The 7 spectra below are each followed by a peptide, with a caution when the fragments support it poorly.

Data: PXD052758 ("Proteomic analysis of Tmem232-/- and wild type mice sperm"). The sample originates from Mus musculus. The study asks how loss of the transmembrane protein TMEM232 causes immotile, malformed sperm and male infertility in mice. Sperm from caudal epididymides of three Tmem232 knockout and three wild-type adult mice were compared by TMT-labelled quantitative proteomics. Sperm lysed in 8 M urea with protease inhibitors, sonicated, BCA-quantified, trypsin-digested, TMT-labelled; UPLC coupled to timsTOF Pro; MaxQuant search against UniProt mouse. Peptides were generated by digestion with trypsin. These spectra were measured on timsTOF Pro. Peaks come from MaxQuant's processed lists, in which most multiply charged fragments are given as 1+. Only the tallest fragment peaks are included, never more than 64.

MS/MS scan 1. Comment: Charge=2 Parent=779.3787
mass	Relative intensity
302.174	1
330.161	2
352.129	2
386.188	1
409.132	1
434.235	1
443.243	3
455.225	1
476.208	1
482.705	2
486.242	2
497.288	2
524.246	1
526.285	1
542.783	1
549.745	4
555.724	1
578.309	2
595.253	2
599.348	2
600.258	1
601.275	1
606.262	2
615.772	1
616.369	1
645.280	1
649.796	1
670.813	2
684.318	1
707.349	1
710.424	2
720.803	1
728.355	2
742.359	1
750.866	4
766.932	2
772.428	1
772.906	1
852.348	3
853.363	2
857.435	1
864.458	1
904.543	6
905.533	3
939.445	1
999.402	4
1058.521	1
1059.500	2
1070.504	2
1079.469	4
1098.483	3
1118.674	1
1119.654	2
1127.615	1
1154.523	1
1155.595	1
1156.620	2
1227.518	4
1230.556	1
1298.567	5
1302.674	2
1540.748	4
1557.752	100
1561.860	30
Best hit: GSQGGLSQDFVEALK, carrying a sodium ion in place of a proton (+21.982 Da) at an undetermined site
Conf.: 40%
Close rivals: another sequence or form (60%)
Interpreted peaks: 443.243 = y4-NH3, 486.242 = y8++, 707.349 = y13++, 742.359 = y14-NH3++, 750.866 = y14++, 852.348 = b9, 999.402 = b10, 1058.521 = y9, 1098.483 = b11, 1227.518 = b12, 1298.567 = b13, 1557.752 = precursor

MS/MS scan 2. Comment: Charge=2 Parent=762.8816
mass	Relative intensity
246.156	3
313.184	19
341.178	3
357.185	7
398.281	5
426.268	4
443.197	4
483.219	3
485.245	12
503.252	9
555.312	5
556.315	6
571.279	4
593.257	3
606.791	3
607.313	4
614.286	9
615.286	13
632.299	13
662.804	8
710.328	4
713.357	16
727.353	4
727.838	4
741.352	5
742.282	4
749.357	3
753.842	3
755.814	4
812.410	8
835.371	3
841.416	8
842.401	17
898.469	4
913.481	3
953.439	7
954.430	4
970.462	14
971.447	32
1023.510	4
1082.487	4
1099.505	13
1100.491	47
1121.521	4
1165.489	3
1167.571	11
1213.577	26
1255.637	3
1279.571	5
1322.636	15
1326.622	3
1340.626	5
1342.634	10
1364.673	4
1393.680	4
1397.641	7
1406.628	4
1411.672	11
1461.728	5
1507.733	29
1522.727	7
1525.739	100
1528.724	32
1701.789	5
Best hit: unassigned

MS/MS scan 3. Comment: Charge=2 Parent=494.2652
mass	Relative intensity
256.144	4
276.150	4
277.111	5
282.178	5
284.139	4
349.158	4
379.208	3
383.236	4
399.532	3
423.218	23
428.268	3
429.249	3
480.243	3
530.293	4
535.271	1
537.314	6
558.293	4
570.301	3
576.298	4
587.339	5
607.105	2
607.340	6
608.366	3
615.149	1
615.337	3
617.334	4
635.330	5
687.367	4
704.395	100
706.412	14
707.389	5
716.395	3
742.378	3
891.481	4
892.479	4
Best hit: PWPLAFEK
Conf.: 90%
Close rivals: none in contention
Modified residues: none | Formula: C50H70N10O11 | Calculated mass: 986.5226 Da | Mass error: -6.8 ppm
Interpreted peaks: 256.144 = a2, 276.150 = y2, 282.178 = PLA internal, 284.139 = b2, 423.218 = y3, 429.249 = PLAF internal, 607.340 = y5, 687.367 = y6-NH3, 704.395 = y6

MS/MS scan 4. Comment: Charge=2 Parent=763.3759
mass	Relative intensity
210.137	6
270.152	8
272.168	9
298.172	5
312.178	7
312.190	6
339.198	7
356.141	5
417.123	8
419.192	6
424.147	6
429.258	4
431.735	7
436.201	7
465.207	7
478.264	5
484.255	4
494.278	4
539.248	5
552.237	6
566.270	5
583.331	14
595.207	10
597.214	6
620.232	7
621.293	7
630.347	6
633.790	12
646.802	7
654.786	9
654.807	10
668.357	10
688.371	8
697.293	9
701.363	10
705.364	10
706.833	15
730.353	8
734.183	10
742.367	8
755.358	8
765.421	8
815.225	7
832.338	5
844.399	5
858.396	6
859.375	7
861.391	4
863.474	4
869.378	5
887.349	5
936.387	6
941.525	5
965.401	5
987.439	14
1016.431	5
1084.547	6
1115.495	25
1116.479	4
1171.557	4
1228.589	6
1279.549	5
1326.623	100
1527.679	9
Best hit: LSPLQEDC[Carbamidomethyl]VATHR
Conf.: 99%
Close rivals: none in contention
Modified residues: carbamidomethylation on C8 | Formula: C63H104N20O22S | Calculated mass: 1524.7355 Da | Mass error: +1.2 ppm
Interpreted peaks: 298.172 = b3, 312.178 = y2, 484.255 = y4, 583.331 = y5, 654.807 = y11-NH3++, 668.357 = b6, 706.833 = y12++, 858.396 = y7, 987.439 = y8, 1115.495 = y9, 1228.589 = y10

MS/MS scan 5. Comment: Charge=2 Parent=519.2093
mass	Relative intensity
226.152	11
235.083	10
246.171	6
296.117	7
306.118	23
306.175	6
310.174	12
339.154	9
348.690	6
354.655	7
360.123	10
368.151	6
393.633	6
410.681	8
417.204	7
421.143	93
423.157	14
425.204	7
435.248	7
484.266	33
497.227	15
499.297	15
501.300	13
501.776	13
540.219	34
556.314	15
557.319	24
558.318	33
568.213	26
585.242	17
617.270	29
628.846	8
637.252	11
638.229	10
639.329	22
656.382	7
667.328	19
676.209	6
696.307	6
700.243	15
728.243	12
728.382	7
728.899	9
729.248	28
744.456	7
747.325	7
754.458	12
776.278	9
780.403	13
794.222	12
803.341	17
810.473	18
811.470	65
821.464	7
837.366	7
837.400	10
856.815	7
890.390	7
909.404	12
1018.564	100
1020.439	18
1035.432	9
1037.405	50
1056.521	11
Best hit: HN[Ammonia-loss]ADFC[Carbamidomethyl]YK
Conf.: 45%
Close rivals: another sequence or form (55%)
Interpreted peaks: 235.083 = b2, 306.118 = b3, 310.174 = y2, 421.143 = b4, 540.219 = a5, 568.213 = b5, 617.270 = y4, 700.243 = a6, 728.243 = b6, 803.341 = y6, 1037.405 = precursor

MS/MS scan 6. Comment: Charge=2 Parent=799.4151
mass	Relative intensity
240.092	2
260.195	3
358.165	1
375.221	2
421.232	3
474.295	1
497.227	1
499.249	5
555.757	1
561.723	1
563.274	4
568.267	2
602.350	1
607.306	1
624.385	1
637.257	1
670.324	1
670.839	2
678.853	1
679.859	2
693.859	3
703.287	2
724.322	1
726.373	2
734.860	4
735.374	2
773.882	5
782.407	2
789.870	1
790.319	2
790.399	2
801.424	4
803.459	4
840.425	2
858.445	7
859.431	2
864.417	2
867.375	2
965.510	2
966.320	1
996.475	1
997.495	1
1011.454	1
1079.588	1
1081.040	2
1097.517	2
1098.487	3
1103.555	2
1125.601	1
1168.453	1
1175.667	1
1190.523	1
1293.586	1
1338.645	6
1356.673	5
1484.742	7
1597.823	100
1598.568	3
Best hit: unassigned

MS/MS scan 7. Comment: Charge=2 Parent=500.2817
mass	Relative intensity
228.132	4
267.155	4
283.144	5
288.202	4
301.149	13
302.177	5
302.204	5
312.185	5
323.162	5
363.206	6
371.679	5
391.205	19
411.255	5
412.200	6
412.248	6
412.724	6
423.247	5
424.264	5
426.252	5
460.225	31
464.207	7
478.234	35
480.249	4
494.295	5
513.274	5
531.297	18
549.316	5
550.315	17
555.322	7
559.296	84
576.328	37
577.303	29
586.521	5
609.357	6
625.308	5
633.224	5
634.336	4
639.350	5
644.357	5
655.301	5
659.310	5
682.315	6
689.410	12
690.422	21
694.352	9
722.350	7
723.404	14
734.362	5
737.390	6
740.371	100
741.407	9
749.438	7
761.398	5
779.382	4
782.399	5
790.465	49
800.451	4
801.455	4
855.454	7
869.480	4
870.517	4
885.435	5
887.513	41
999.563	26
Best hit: [Delta:H(2)C(2)]-HLNSVYLK
Conf.: 90%
Close rivals: none in contention
Modified residues: an acetaldehyde adduct on the N-terminus | Calculated mass: 998.5549 Da | Mass error: -6.1 ppm
Interpreted peaks: 228.132 = LN internal, 301.149 = NSV internal, 363.206 = a3, 391.205 = b3, 460.225 = b4-H2O, 464.207 = NSVY internal, 478.234 = b4, 559.296 = b5-H2O, 577.303 = b5, 609.357 = y5, 722.350 = b6-H2O, 723.404 = y6, 740.371 = b6